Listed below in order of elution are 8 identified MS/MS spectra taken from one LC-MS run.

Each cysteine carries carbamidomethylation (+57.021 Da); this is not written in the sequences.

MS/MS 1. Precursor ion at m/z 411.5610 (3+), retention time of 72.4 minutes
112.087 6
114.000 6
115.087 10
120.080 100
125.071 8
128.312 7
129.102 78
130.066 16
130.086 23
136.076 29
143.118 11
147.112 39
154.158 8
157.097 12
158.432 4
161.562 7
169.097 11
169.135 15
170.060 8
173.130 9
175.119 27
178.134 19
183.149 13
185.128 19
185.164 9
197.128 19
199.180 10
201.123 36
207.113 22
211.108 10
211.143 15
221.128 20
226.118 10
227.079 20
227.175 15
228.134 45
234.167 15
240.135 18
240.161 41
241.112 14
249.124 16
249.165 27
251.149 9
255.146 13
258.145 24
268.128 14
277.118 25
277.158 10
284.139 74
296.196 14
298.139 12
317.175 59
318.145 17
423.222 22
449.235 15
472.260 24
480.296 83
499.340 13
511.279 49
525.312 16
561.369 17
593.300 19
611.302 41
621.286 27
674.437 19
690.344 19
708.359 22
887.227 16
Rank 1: KLPWPSTFEK, probability 0.90
What each peak is: 120.080 [F immonium] | 129.102 [y1-H2O] | 130.066 [y2-NH3²⁺] | 130.086 [y1-NH3] | 147.112 [y1] | 258.145 [y2-H2O] | 423.222 [y3] | 525.312 [b4] | 593.300 [y5-H2O] | 611.302 [y5] | 690.344 [y6-H2O] | 708.359 [y6]

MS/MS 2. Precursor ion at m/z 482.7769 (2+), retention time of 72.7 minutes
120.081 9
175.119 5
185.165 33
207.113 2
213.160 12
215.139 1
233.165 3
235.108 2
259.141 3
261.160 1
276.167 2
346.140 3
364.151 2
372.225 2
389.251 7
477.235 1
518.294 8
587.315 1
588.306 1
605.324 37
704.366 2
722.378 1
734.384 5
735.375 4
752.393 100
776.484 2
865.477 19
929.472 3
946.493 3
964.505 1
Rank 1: VLFSELTR, probability 0.99
What each peak is: 120.081 [F immonium] | 175.119 [y1] | 185.165 [a2] | 207.113 [internal-FS-CO] | 213.160 [b2] | 215.139 [internal-LT] | 233.165 [internal-LF-CO] | 235.108 [internal-FS] | 259.141 [y2-NH3] | 261.160 [internal-LF] | 276.167 [y2] | 346.140 [internal-FSE-H2O] | 364.151 [internal-FSE] | 372.225 [y3-NH3] | 389.251 [y3] | 477.235 [internal-LFSE] | 518.294 [y4] | 587.315 [y5-H2O] | 605.324 [y5] | 734.384 [y6-H2O] | 752.393 [y6] | 865.477 [y7]

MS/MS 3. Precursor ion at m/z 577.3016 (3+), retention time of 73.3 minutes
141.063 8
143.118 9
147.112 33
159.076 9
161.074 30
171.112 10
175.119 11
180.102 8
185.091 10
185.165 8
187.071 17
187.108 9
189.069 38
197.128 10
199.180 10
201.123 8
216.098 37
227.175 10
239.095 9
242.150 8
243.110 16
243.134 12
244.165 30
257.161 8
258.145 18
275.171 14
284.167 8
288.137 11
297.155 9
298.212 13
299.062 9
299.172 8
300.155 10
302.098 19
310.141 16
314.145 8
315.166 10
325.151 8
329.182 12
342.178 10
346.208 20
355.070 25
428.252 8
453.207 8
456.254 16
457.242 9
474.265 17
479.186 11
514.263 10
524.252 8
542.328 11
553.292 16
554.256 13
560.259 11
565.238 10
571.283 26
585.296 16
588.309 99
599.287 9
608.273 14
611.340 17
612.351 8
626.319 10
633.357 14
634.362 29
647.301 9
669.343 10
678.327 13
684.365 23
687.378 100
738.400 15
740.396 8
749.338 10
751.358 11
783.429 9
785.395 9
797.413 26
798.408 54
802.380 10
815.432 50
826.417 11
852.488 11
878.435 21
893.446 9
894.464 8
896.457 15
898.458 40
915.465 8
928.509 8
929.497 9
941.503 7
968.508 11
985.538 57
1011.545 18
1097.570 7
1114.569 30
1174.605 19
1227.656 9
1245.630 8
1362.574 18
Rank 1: GMVSQLEGLQVNQAQK, probability 0.99
What each peak is: 143.118 [internal-GL-CO] | 147.112 [y1] | 161.074 [a2] | 171.112 [internal-GL] | 187.108 [internal-VS] | 189.069 [b2] | 216.098 [internal-SQ] | 242.150 [internal-QL] | 243.110 [internal-NQ] | 243.134 [internal-LE] | 257.161 [y2-H2O] | 258.145 [y2-NH3] | 275.171 [y2] | 288.137 [b3] | 297.155 [internal-VSQ-H2O] | 299.172 [internal-GLQ] | 300.155 [internal-LEG] | 314.145 [internal-NQA] | 315.166 [internal-VSQ] | 329.182 [y3-NH3] | 342.178 [internal-QVN] | 346.208 [y3] | 428.252 [internal-VSQL] | 456.254 [y8-NH3²⁺] | 457.242 [y4-NH3] | 474.265 [y4] | 571.283 [y5-NH3] | 588.309 [y5] | 599.287 [b6-NH3] | 687.378 [y6] | 798.408 [y7-NH3] | 802.380 [b8] | 815.432 [y7] | 915.465 [b9] | 928.509 [y8] | 968.508 [y9-NH3] | 985.538 [y9] | 1097.570 [y10-NH3] | 1114.569 [y10] | 1227.656 [y11]
Another precursor seems to contribute: ADDPSAYIDVVETAHK/3 at m/z 577.61, with 187.071 [b2] | 302.098 [b3] | 585.296 [y5] | 684.365 [y6] | 783.429 [y7] | 898.458 [y8] | 1011.545 [y9] | 1174.605 [y10]

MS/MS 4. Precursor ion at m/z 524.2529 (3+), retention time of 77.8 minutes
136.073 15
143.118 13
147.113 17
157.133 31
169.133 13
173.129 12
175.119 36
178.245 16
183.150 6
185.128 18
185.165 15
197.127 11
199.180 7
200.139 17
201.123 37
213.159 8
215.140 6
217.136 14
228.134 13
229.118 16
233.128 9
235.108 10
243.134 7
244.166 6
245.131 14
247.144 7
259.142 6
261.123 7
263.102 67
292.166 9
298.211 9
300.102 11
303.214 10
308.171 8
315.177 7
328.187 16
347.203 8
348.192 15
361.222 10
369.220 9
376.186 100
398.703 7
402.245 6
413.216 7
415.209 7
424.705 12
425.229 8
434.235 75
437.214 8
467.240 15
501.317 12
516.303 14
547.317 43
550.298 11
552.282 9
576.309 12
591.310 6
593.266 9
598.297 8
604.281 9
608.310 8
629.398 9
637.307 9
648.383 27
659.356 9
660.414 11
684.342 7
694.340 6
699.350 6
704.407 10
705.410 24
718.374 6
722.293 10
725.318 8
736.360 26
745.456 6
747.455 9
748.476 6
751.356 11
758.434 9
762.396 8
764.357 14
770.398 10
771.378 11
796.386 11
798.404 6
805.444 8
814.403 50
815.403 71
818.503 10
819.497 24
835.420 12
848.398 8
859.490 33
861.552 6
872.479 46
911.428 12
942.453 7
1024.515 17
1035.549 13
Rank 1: AHVELADLEEAMDK, probability 0.90
What each peak is: 147.113 [y1] | 308.171 [b3] | 425.229 [b8²⁺] | 437.214 [b4] | 550.298 [b5] | 593.266 [y5] | 722.293 [y6] | 736.360 [b7]
Another precursor seems to contribute: FPYKYPDIISATR/3 at m/z 524.28, with 175.119 [y1] | 245.131 [b2] | 347.203 [y3] | 434.235 [y4] | 547.317 [y5] | 699.350 [b5] | 872.479 [y8] | 911.428 [b7] | 1024.515 [b8] | 1035.549 [y9]

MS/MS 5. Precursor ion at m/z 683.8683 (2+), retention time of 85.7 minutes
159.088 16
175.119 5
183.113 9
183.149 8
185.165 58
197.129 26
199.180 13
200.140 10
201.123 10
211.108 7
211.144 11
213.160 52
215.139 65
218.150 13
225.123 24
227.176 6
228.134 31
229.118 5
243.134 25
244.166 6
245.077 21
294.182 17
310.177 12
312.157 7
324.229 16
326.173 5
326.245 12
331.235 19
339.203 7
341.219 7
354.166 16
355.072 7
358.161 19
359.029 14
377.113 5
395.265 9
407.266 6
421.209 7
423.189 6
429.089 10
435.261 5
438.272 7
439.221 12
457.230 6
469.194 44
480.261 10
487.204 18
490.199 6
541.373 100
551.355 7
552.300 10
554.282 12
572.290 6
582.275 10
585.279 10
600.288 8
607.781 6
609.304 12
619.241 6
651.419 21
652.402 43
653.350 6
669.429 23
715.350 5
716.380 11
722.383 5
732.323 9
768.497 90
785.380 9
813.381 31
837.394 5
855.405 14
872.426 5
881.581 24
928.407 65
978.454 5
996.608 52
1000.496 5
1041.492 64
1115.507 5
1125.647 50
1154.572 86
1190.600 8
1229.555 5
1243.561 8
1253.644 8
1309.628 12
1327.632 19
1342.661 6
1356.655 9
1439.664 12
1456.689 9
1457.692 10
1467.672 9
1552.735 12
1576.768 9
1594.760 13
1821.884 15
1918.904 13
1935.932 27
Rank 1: IVLLDCTLEYK, probability 0.99
What each peak is: 185.165 [a2] | 213.160 [b2] | 310.177 [y2] | 326.245 [b3] | 377.113 [internal-DCT] | 421.209 [y3-H2O] | 439.221 [y3] | 490.199 [internal-LDCT] | 552.300 [y4] | 653.350 [y5] | 813.381 [y6] | 928.407 [y7] | 1041.492 [y8] | 1154.572 [y9] | 1253.644 [y10]
Another precursor seems to contribute: ELEDIVQPIIAK/2 at m/z 684.39, with 218.150 [y2] | 243.134 [b2] | 331.235 [y3] | 487.204 [b4] | 541.373 [y5] | 600.288 [b5] | 669.429 [y6] | 768.497 [y7] | 881.581 [y8] | 996.608 [y9] | 1125.647 [y10]

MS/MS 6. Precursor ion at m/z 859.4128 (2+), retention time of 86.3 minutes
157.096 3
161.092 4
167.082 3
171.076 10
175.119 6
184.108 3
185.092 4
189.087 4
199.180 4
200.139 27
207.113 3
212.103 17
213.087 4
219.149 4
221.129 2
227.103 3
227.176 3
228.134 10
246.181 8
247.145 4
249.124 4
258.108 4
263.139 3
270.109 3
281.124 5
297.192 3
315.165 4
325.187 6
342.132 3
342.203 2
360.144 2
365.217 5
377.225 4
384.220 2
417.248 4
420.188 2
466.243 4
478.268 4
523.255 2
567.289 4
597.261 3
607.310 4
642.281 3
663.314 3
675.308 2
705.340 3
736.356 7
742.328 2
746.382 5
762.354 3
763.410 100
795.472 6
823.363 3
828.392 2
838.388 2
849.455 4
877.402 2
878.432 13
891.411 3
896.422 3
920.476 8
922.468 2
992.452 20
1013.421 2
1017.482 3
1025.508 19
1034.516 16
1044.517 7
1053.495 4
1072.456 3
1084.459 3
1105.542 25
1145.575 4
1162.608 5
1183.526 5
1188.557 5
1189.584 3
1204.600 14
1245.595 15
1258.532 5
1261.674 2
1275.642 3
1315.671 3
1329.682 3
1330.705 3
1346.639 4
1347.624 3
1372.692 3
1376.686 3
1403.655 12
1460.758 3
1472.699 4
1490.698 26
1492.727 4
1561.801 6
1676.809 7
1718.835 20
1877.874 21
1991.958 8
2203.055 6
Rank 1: NISGTGYFDPVTGSFR, probability 0.99
What each peak is: 175.119 [y1] | 200.139 [a2] | 228.134 [b2] | 315.165 [b3] | 466.243 [y4] | 567.289 [y5] | 675.308 [b7-H2O] | 746.382 [y7-NH3] | 763.410 [y7] | 823.363 [b8-NH3] | 878.432 [y8] | 1025.508 [y9] | 1188.557 [y10] | 1245.595 [y11] | 1346.639 [y12] | 1403.655 [y13] | 1472.699 [y14-H2O] | 1490.698 [y14]

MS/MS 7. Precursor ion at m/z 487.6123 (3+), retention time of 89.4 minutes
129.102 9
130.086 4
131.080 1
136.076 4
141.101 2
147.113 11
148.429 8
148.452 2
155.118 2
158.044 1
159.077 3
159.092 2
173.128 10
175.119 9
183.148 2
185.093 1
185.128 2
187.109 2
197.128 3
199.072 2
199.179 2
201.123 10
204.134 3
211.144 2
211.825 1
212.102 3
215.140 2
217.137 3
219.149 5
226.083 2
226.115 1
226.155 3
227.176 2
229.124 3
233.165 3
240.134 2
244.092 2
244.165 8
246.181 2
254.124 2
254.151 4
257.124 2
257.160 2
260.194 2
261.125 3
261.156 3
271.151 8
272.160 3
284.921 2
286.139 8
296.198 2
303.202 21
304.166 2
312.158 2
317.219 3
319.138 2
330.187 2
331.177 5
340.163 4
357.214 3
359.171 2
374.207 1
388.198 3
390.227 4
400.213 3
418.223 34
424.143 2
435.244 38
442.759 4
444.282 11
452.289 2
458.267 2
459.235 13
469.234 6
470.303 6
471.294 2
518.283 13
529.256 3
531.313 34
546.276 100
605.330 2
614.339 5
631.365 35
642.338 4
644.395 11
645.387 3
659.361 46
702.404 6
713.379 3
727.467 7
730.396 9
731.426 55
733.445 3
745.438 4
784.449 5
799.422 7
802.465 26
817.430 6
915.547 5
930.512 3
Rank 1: RNFQLASILDGVK, probability 0.99
What each peak is: 129.102 [y1-H2O] | 130.086 [y1-NH3] | 131.080 [internal-AS-CO] | 147.113 [y1] | 159.077 [internal-AS] | 173.128 [internal-SI-CO] | 185.128 [internal-LA] | 199.179 [internal-IL-CO] | 201.123 [internal-SI] | 227.176 [internal-IL] | 246.181 [y2] | 254.124 [b2-NH3] | 254.151 [internal-LAS-H2O] | 271.151 [b2] | 272.160 [internal-LAS] | 286.139 [internal-LDG] | 303.202 [y3] | 330.187 [b5²⁺] | 357.214 [y7-H2O²⁺] | 390.227 [a3] | 400.213 [b3-H2O] | 418.223 [b3] | 518.283 [a4] | 529.256 [b4-NH3] | 531.313 [y5] | 546.276 [b4] | 631.365 [a5] | 642.338 [b5-NH3] | 644.395 [y6] | 659.361 [b5] | 702.404 [a6] | 713.379 [b6-NH3] | 730.396 [b6] | 731.426 [y7] | 784.449 [y8-H2O] | 799.422 [b7-H2O] | 802.465 [y8] | 817.430 [b7] | 915.547 [y9] | 930.512 [b8]

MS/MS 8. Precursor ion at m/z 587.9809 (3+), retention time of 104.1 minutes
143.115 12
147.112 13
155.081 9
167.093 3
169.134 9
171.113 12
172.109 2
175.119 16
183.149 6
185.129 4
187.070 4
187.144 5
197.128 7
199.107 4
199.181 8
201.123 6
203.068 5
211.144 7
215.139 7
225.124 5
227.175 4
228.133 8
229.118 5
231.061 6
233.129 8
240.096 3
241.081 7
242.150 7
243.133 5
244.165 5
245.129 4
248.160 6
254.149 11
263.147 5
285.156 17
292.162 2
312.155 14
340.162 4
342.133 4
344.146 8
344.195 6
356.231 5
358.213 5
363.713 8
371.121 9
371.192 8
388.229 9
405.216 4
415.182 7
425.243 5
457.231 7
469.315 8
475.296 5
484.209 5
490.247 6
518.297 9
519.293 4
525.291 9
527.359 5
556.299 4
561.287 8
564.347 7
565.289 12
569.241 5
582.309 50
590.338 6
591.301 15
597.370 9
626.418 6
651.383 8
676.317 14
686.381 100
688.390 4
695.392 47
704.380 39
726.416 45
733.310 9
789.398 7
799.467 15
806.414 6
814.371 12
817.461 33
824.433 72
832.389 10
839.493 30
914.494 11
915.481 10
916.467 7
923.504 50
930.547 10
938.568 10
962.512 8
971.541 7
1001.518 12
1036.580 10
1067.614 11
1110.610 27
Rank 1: GPGQYETVLLIDDLTK, probability 0.99
What each peak is: 147.112 [y1] | 155.081 [b2] | 248.160 [y2] | 340.162 [b4] | 344.146 [internal-IDD] | 457.231 [internal-LIDD] | 582.309 [precursor-NH3³⁺] | 591.301 [y5] | 686.381 [y6-H2O] | 704.380 [y6] | 733.310 [b7] | 799.467 [y7-H2O] | 814.371 [b8-H2O] | 817.461 [y7] | 832.389 [b8] | 930.547 [y8]
Another precursor seems to contribute: KGGILQELVELGHNVR/3 at m/z 588.00, with 175.119 [y1] | 388.229 [y3] | 469.315 [b5] | 525.291 [y4] | 597.370 [b6] | 695.392 [y6] | 726.416 [b7] | 824.433 [y7] | 839.493 [b8] | 923.504 [y8] | 938.568 [b9] | 1036.580 [y9]

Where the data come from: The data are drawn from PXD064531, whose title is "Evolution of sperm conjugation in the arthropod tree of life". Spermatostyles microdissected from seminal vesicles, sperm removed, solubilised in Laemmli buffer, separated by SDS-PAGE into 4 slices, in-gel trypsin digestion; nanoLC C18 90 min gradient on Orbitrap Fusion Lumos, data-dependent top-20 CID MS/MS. Sample details: organism: Cuerna striata; material: spermatostyles (pooled from several males); extract: SDS-PAGE gel slice, in-gel tryptic digest; fraction: gel slice 2. The proteins were cleaved with trypsin. Acquired on Orbitrap Fusion Lumos.